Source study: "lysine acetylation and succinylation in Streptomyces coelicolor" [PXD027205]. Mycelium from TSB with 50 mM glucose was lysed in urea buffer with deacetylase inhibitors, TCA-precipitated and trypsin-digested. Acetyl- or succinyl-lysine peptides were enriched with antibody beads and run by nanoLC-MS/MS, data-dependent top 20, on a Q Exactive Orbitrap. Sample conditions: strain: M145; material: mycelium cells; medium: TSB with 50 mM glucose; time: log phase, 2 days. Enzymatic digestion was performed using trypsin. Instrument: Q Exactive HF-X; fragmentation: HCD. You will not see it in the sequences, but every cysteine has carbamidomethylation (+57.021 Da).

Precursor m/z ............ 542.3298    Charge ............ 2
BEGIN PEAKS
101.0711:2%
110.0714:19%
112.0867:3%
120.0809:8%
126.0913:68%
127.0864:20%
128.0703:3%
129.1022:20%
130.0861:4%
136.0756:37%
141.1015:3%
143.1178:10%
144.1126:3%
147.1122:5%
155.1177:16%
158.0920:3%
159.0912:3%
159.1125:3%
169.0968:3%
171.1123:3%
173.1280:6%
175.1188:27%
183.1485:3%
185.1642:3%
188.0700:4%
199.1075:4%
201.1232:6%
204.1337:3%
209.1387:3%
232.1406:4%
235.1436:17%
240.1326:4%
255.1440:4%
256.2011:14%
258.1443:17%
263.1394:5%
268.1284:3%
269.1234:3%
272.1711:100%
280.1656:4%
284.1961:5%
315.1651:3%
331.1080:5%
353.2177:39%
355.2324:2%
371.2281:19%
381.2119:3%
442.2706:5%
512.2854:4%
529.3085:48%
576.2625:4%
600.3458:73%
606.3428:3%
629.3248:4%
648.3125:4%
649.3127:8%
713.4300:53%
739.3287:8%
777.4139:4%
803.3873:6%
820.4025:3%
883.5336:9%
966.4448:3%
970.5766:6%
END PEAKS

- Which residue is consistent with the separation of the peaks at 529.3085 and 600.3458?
  A residue mass of 71.0371, that of alanine (A), matches the observed gap of 71.0373.

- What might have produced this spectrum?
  {"LSK[Acetyl]IAPTVGR": "99%"}

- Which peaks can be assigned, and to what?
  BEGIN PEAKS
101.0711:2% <unknown>
110.0714:19% <unknown>
112.0867:3% <imm(R-NH3)>
120.0809:8% <unknown>
126.0913:68% <imm(K(ac)-NH3)>
127.0864:20% <unknown>
128.0703:3% <unknown>
129.1022:20% <unknown>
130.0861:4% <unknown>
136.0756:37% <unknown>
141.1015:3% <unknown>
143.1178:10% <imm(K(ac))>
144.1126:3% <unknown>
147.1122:5% <unknown>
155.1177:16% <unknown>
158.0920:3% <y1-NH3>
159.0912:3% <unknown>
159.1125:3% <unknown>
169.0968:3% <unknown>
171.1123:3% <unknown>
173.1280:6% <a2>
175.1188:27% <y1>
183.1485:3% <unknown>
185.1642:3% <unknown>
188.0700:4% <unknown>
199.1075:4% <unknown>
201.1232:6% <b2>
204.1337:3% <unknown>
209.1387:3% <unknown>
232.1406:4% <y2>
235.1436:17% <unknown>
240.1326:4% <internal TVG-H2O>
255.1440:4% <unknown>
256.2011:14% <unknown>
258.1443:17% <internal TVG>
263.1394:5% <unknown>
268.1284:3% <unknown>
269.1234:3% <unknown>
272.1711:100% <unknown>
280.1656:4% <unknown>
284.1961:5% <unknown>
315.1651:3% <unknown>
331.1080:5% <unknown>
353.2177:39% <b3-H2O>
355.2324:2% <internal K[Acetyl]IA>
371.2281:19% <b3>
381.2119:3% <unknown>
442.2706:5% <y8^2+>
512.2854:4% <y5-NH3>
529.3085:48% <y5>
576.2625:4% <unknown>
600.3458:73% <y6>
606.3428:3% <unknown>
629.3248:4% <unknown>
648.3125:4% <unknown>
649.3127:8% <unknown>
713.4300:53% <y7>
739.3287:8% <unknown>
777.4139:4% <unknown>
803.3873:6% <unknown>
820.4025:3% <unknown>
883.5336:9% <y8>
966.4448:3% <unknown>
970.5766:6% <unknown>
END PEAKS

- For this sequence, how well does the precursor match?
  Computed m/z 542.3297, giving +0.2 ppm error.

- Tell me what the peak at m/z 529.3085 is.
  m/z 529.3085 is due to y5, that is, the last 5 residues (PTVGR), charge 1+.

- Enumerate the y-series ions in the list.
  y1, y2, y5, y6, y7 and y8.